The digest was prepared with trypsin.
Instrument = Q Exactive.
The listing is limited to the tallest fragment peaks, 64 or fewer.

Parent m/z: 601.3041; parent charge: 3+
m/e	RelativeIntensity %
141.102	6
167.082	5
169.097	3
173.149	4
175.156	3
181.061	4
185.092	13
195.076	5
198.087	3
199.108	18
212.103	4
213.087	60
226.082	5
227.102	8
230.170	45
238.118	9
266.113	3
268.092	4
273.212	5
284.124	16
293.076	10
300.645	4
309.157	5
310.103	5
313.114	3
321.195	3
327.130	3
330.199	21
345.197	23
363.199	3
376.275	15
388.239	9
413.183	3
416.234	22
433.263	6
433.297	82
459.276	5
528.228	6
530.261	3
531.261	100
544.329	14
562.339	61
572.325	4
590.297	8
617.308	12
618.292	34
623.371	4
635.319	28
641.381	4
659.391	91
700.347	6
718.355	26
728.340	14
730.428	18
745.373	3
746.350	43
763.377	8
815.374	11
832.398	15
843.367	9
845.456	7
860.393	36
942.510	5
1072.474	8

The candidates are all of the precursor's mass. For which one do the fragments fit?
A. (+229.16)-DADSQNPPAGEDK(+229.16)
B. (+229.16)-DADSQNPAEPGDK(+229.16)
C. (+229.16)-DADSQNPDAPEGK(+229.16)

C, i.e. (+229.16)-DADSQNPDAPEGK(+229.16).

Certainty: 99%
Annotated peaks: 141.102 = int AP-28, 169.097 = int AP, 185.092 = int PD-28, 199.108 = int PE-28, 212.103 = int NP, 213.087 = int PD, 227.102 = int PE, 230.170 = intact tag, 284.124 = int PDA, 321.195 = y4-18^2, 327.130 = int NPD, 330.199 = y4^2, 345.197 = b1, 376.275 = y1, 388.239 = a2, 416.234 = b2, 433.297 = y2, 531.261 = b3, 544.329 = y3-18, 562.339 = y3, 590.297 = a4, 618.292 = b4, 641.381 = y4-18, 659.391 = y4, 718.355 = a5, 728.340 = b5-18, 730.428 = y5, 746.350 = b5, 832.398 = a6, 843.367 = b6-17, 845.456 = y6, 860.393 = b6, 942.510 = y7, 1072.474 = b8